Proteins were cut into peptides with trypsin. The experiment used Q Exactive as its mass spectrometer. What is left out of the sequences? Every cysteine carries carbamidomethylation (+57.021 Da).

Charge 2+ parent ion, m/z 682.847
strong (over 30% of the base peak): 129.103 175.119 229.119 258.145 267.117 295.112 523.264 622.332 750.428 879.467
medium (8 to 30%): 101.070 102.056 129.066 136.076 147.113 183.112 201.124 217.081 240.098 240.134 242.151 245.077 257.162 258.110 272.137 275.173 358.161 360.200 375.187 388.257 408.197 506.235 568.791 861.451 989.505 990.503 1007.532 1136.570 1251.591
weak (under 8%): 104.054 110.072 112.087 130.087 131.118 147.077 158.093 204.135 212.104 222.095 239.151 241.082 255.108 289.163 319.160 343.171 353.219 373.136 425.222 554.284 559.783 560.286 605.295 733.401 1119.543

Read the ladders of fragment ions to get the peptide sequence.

Precursor neutral mass is 1363.679 Da (m/z 682.847, charge state 2+).

We read the y series from the C-terminus, starting from water plus a proton (19.018):
y1 175.119: +156.101 = R
y2 289.163: +114.044 = N
y3 360.200: +71.037 = A
y4 523.264: +163.064 = Y
y5 622.332: +99.068 = V
y6 750.428: +128.096 = K
y7 879.467: +129.039 = E
y8 1007.532: +128.065 = Q
y9 1136.570: +129.038 = E
y10 1251.591: +115.021 = D
MH+ minus the last y ion: 113.10 = L/I

b series | from N-terminus | start H+ (1.007):
b2 229.119: +228.112 = a gap that may be D + L/I, or E + V, or M + P (this step gives no order)
b3 358.161: +129.042 = E

The peptide in the match is LDEQEKVYANR, at 1363.673 Da by calculation. The steps do not tell L from I, so the letters chosen there are not shown by the ladders.

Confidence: 99%
Annotated peaks: 101.070: imm(Q); 102.056: imm(E); 112.087: imm(R-NH3); 136.076: imm(Y); 158.093: y1-NH3; 175.119: y1; 201.124: a2; 217.081: internal DE-CO; 229.119: b2; 240.098: internal EQ-H2O; 240.134: internal EK-H2O; 245.077: internal DE; 258.110: internal EQ; 258.145: internal EK; 272.137: y2-NH3; 289.163: y2; 343.171: y3-NH3; 358.161: b3; 360.200: y3; 373.136: internal DEQ; 506.235: y4-NH3; 523.264: y4; 559.783: y9-H2O 2+; 568.791: y9 2+; 622.332: y5; 733.401: y6-NH3; 750.428: y6; 861.451: y7-H2O; 879.467: y7; 990.503: y8-NH3; 1007.532: y8; 1119.543: y9-NH3; 1136.570: y9; 1251.591: y10